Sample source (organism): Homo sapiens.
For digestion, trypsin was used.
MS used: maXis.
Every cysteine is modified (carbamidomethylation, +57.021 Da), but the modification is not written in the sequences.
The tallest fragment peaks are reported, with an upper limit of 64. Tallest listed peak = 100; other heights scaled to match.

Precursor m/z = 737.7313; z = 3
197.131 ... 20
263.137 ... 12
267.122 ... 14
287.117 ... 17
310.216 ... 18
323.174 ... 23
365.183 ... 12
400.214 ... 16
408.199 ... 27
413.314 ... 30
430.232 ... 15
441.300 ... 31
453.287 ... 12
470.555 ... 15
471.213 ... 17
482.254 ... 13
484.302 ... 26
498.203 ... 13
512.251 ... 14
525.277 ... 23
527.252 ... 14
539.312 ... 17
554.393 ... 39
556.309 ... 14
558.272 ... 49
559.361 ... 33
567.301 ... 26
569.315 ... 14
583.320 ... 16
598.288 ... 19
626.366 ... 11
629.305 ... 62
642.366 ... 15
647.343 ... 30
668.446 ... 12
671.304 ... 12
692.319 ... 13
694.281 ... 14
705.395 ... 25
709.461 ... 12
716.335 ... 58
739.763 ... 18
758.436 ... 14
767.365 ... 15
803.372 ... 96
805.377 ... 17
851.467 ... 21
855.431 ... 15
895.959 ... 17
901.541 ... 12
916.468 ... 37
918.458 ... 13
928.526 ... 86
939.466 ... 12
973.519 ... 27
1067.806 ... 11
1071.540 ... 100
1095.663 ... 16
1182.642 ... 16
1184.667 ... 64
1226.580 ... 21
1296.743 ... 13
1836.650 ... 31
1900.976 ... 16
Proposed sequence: ITLIINWLQEALSSASLAHM [99%]
Modifications: none
Chemical formula: C100H163N25O29S
Share of listed intensity explained: 32%
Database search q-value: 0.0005
From protein: Apolipoprotein B-100 (APOB, P04114)
Protein positions: 2489-2508
Precursor neutral mass: 2210.172 Da
Specificity: one end was not made by the enzyme
Order not fixed by the main ion series: I1-I4, W7-Q9, E10-A11, S16-A18, H19-M20
Marked peaks:
m/z 287.117: y2
m/z 558.272: y5
m/z 629.305: y6
m/z 716.335: y7
m/z 803.372: y8
m/z 916.468: y9
m/z 441.300: b4
m/z 554.393: b5
m/z 668.446: b6
m/z 1095.663: b9
m/z 1226.580: y12-H2O
m/z 197.131: b2-H2O
m/z 310.216: b3-H2O
m/z 413.314: a4